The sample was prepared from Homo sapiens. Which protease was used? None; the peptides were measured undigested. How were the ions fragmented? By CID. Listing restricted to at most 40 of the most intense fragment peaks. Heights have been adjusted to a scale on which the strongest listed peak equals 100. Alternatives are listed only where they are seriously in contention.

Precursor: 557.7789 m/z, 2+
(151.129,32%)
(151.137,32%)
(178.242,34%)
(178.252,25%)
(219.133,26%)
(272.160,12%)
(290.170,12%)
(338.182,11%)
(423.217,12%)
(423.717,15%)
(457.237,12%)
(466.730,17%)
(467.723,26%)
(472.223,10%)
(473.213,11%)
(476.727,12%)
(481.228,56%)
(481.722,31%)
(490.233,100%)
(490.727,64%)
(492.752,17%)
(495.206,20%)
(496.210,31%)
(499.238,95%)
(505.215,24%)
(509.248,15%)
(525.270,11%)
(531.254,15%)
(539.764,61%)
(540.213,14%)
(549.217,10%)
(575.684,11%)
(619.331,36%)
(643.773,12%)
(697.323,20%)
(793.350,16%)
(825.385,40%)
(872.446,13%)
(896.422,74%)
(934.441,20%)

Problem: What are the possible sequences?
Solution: SHIGNSTQATV [99%]

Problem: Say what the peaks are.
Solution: 490.233 -> b10-H2O++ | 499.238 -> b10++ | 896.422 -> b9 | 490.727 -> b10-NH3++ | 825.385 -> b8 | 219.133 -> y2 | 697.323 -> b7 | 509.248 -> b5 | 872.446 -> y9-H2O | 272.160 -> y3-H2O | 290.170 -> y3 | 338.182 -> b3

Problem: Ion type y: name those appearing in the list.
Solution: y2 and y3.

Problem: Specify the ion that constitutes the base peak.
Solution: m/z 490.233 = b10-H2O++; the first 10 residues (SHIGNSTQAT), charge 2+ after loss of water.

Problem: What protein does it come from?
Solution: Atlastin-3 (ATL3, Q6DD88), residues 516 to 526.